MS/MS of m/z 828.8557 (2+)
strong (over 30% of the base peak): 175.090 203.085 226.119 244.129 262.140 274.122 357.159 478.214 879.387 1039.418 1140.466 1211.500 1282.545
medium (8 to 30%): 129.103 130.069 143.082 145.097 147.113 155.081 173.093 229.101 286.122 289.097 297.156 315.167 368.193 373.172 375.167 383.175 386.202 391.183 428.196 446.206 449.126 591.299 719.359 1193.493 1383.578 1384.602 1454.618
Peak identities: 147.113 is y1 +K; 262.140 is y2 +D; 391.183 is y3 +E; 478.214 is y4 +S; 591.299 is y5 +L; 719.359 is y6 +Q; 879.387 is y7 +C[+57.0215]; 1039.418 is y8 +C[+57.0215]; 1140.466 is y9 +T; 1211.500 is y10 +A; 1282.545 is y11 +A; 1383.578 is y12 +T; 1454.618 is y13 +A; 203.085 is b2 +MA; 274.122 is b3 +A; 375.167 is b4 +T; 446.206 is b5 +A; 129.103 is y1-H2O; 244.129 is y2-H2O; 373.172 is y3-H2O; 1193.493 is y10-H2O; 357.159 is b4-H2O; 428.196 is b5-H2O; 175.090 is a2; 143.082 is int AA; 145.097 is int AT-CO; 155.081 is int AT-H2O; 173.093 is int AT; 289.097 is int C[+57.0215]Q; 315.167 is int AATA; 449.126 is int C[+57.0215]C[+57.0215]Q
Peptide: MAATAATC[+57.0215]C[+57.0215]QLSEDK
Conf.: firm, 99%
Intensity explained: 86%; Cleavages seen: 13 of 14; From protein: Alpha-fetoprotein (AFP, P02771); Protein positions: 454-468; Measured neutral mass: 1655.697 Da

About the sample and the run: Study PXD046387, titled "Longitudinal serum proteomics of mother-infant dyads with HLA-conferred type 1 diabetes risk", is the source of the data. The sample was taken from Homo sapiens. Serum proteomes were profiled longitudinally in mother-infant dyads with HLA-conferred type 1 diabetes susceptibility, where infants were weaned to extensively hydrolyzed or regular infant formula. Maternal samples were taken in pregnancy, at delivery and postpartum, and infant samples from cord blood onward, to study feeding effects, dyad correlations and perinatal and age-related changes. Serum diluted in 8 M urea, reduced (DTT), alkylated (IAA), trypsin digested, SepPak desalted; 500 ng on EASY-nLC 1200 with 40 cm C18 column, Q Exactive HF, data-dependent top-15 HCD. Sample conditions: material: cord blood serum; clinical group: HLA-conferred type 1 diabetes risk; time: birth. The enzyme used for digestion was trypsin. The fragmentation method was HCD, and the measurements were made on Q Exactive HF.